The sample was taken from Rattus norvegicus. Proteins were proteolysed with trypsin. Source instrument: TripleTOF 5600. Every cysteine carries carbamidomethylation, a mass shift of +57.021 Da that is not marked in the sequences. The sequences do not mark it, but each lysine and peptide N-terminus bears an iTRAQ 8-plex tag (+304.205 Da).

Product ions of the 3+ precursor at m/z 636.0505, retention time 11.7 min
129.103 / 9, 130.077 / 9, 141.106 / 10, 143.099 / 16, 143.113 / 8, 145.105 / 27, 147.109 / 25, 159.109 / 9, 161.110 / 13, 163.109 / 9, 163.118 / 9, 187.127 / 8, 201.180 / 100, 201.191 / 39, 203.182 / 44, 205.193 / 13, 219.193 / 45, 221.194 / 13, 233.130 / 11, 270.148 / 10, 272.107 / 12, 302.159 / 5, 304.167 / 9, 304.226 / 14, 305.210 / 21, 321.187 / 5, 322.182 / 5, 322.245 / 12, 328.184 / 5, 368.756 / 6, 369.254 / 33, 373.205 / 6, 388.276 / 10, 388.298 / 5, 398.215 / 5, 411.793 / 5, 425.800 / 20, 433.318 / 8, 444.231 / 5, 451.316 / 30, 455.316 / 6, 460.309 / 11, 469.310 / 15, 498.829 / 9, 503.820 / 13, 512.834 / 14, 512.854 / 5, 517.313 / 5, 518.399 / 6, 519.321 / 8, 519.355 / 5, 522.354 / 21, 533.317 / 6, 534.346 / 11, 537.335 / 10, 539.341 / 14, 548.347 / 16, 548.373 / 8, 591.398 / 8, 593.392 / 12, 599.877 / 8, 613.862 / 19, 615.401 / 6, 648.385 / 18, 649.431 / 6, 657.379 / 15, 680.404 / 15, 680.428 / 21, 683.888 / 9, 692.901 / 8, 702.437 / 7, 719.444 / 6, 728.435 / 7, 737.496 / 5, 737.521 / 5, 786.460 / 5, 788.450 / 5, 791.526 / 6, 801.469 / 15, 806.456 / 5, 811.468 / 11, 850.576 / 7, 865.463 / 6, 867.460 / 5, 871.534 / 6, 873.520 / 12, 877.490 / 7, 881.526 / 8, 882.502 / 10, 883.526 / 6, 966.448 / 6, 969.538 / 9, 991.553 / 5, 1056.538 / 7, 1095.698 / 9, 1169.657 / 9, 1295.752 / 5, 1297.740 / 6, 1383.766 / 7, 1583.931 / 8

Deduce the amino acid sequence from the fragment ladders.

Since the precursor at m/z 636.0505 has charge 3+, its neutral mass is 1905.130 Da.

Start at 19.018 (water plus a proton) and follow the y series from the C-terminus:
y1 451.316: +432.298 = K(+304.21)
y2 522.354: +71.038 = A
y3 593.392: +71.038 = A
y4 680.428: +87.036 = S
y5 811.468: +131.040 = M
y6 882.502: +71.034 = A
y7 969.538: +87.036 = S
y9 1169.657: +200.119 = a gap consistent with L/I + S, or T + V
Subtracting the last y ion from MH+: 736.48 = K(+304.21) with the terminal +304.21

b ladder, starting at 1.007 for a proton, read from the N-terminus:
b1 737.521: +736.514 = K(+304.21) with the terminal +304.21
b 1095.698: +358.177 = a gap that this step does not resolve

The steps fix K{200.119}SAMSAAK, where a mass stands for residues that they leave open.

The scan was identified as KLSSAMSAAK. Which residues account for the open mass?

- LS: calculated 200.116, observed 200.119
The peptide's calculated mass is 1905.149 Da.

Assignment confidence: secure, 99%
Assigned peaks:
* 305.210 = intact tag
* 369.254 = b1^2
* 425.800 = b2^2
* 451.316 = y1
* 460.309 = b3-H2O^2
* 469.310 = b3^2
* 503.820 = b4-H2O^2
* 512.834 = b4^2
* 522.354 = y2
* 539.341 = b5-H2O^2
* 548.347 = b5^2
* 593.392 = y3
* 613.862 = b6^2
* 648.385 = b7-H2O^2
* 657.379 = b7^2
* 680.428 = y4
* 692.901 = b8^2
* 728.435 = b9^2
* 737.521 = b1
* 811.468 = y5
* 865.463 = y6-NH3
* 882.502 = y6
* 969.538 = y7
* 1095.698 = b5
* 1169.657 = y9
* 1295.752 = b7-H2O